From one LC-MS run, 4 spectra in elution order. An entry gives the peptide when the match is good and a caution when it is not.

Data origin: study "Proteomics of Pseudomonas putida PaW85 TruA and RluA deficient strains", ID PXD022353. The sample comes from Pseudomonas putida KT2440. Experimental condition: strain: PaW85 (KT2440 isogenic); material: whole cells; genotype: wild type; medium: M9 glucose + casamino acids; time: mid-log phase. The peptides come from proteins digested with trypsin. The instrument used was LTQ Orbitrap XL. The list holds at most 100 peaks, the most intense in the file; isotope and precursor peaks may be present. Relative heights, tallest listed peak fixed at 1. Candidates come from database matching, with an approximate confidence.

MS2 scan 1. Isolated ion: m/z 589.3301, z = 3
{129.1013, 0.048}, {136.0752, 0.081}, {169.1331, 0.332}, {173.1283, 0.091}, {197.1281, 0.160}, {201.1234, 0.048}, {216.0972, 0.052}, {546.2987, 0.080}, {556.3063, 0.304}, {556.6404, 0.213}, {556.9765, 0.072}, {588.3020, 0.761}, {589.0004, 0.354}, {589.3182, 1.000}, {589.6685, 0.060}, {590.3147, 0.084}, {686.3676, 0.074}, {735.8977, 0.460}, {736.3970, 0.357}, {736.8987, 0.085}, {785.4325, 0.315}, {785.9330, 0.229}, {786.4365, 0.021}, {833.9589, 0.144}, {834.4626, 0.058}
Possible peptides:
1) VPVVVRLEGNN(+0.98)AELGAK: uncertain, 40%
2) VPVVVRLEGN(+0.98)NAELGAK: uncertain, 40%
Fragment matches, taking the likeliest candidate: 735.8977: y14++, 736.3970: y14++ 13C, 169.1331: a2+, 785.4325: y15++, 556.3063: y16+++, 785.9330: y15++ 13C, 556.6404: y16+++ 13C, 197.1281: b2+, 833.9589: y16++, 736.8987: y14++ 13C2, 686.3676: y13++, 556.9765: y16+++ 13C2, 834.4626: y16++ 13C, 129.1013: y1-H2O+, 201.1234: y2-NH3+, 786.4365: y15++ 13C2

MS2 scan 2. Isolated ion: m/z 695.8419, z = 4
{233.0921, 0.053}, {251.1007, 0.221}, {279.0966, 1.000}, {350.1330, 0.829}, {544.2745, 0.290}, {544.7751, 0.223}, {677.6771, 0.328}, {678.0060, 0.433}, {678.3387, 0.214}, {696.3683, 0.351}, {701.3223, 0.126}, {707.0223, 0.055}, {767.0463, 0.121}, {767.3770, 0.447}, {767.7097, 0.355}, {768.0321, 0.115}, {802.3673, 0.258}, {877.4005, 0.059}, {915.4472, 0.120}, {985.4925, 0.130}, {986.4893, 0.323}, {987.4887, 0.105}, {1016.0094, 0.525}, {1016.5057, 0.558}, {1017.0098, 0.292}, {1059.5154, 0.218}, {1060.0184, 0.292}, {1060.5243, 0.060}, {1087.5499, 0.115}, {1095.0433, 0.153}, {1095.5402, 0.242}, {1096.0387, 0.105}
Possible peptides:
1) YDALQASPLFRPMQYSEDHAQIAK as its M+1 isotope: uncertain, 45%
2) YDALQASPLFRPM(+15.99)QFSEDHAQIAK as its M+1 isotope: outside chance, 15%
Fragment matches, taking the likeliest candidate: 279.0966: b2+, 350.1330: b3+, 1016.5057: y17++ 13C, 1016.0094: y17++, 678.0060: y17+++ 13C, 677.6771: y17+++, 1060.0184: y18++ 13C, 1017.0098: y17++ 13C2, 1095.5402: y19++ 13C, 251.1007: a2+, 1059.5154: y18++, 678.3387: y17+++ 13C2, 1095.0433: y19++, 1096.0387: y19++ 13C2, 1060.5243: y18++ 13C2

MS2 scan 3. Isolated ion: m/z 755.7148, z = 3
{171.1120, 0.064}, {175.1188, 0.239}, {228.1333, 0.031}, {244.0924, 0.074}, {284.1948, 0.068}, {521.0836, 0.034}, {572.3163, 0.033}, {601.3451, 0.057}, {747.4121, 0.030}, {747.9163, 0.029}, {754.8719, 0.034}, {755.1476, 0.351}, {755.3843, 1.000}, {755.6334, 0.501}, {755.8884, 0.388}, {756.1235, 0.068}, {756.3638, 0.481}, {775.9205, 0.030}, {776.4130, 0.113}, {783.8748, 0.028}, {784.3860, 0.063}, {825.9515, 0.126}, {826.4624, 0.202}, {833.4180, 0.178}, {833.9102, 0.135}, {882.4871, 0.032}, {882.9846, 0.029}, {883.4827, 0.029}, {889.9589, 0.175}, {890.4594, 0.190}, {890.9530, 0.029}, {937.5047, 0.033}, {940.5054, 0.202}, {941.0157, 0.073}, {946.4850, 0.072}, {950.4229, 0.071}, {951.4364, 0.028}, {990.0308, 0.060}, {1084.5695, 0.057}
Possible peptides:
1) AGDQLIVNAC(+57.02)HFYSGATLAVR as its M+2 isotope: probable, 90%
Modifications: carbamidomethylation on C10 | Formula: C99H155N29O30S | Species: Pseudomonas putida | Residues the ladder does not order: A1-D3, N8-H11, Y13-V20
Fragment matches: 175.1188: y1+, 890.4594: y16++ 13C, 833.4180: y15++, 889.9589: y16++, 244.0924: b3+, 946.4850: y17++, 284.1948: internal LAV, 171.1120: internal AV, 1084.5695: y10+, 937.5047: y9+, 890.9530: y16++ 13C2, 783.8748: y14++

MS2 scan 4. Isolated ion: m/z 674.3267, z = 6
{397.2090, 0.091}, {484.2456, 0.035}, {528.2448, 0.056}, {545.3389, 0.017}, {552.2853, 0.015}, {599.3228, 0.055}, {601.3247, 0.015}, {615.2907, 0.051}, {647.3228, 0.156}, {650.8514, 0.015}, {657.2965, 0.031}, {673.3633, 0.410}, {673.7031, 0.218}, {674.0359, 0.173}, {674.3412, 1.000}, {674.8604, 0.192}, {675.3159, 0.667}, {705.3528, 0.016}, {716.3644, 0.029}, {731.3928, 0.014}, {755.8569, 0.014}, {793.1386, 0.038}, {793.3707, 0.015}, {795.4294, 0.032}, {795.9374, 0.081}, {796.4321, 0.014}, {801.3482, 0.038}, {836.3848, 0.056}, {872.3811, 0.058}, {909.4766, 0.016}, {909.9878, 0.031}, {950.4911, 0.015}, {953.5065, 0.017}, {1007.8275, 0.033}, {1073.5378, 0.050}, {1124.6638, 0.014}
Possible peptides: unidentified